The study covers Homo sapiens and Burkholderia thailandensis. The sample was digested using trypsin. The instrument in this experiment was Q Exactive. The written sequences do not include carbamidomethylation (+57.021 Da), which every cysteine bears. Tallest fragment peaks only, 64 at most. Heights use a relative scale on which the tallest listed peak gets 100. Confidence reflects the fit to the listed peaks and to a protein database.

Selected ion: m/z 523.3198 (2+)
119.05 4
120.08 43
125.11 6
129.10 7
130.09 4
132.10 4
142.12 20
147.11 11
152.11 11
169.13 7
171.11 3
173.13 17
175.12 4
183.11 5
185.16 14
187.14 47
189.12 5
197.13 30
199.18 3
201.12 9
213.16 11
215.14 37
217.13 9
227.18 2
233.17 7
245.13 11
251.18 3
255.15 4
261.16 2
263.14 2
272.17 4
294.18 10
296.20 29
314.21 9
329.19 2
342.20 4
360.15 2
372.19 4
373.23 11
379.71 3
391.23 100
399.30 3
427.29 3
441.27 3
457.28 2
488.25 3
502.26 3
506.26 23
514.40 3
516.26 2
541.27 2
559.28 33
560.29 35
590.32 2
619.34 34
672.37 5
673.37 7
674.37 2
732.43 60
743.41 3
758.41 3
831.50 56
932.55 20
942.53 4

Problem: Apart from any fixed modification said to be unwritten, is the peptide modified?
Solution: No modifications to list.

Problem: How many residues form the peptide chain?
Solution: 9 residues.

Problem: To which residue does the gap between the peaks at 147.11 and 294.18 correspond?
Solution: Gap of 147.07 observed, consistent with residue mass 147.07 for phenylalanine (F).

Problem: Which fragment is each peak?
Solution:
- 120.08: immonium F
- 129.10: y1-H2O
- 130.09: y1-NH3
- 147.11: y1
- 173.13: int. TV-CO
- 183.11: int. TV-H2O
- 185.16: int. VL-CO
- 187.14: a2
- 197.13: b2-H2O
- 199.18: int. LI-CO
- 201.12: int. TV
- 213.16: int. VL
- 215.14: b2
- 217.13: int. PF-CO
- 227.18: int. LI
- 245.13: int. PF
- 294.18: y2
- 296.20: b3-H2O
- 314.21: b3
- 342.20: int. LID
- 360.15: int. DPF
- 373.23: y3-H2O
- 391.23: y3
- 399.30: a4
- 427.29: b4
- 441.27: int. VLID
- 488.25: y4-H2O
- 506.26: y4
- 619.34: y5
- 732.43: y6
- 831.50: y7
- 932.55: y8

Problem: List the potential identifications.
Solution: LTVLIDPFK (confident)

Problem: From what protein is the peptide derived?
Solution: Ribbon-helix-helix, copG family protein (C7S16_7287, A0AAW9CVW7, Burkholderia thailandensis), residues 8 to 16.

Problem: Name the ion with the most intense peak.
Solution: That peak, m/z 391.23, is y3: the last 3 residues (PFK), charge 1+.

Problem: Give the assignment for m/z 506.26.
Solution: The signal at m/z 506.26 corresponds to y4, namely the last 4 residues (DPFK), charge 1+.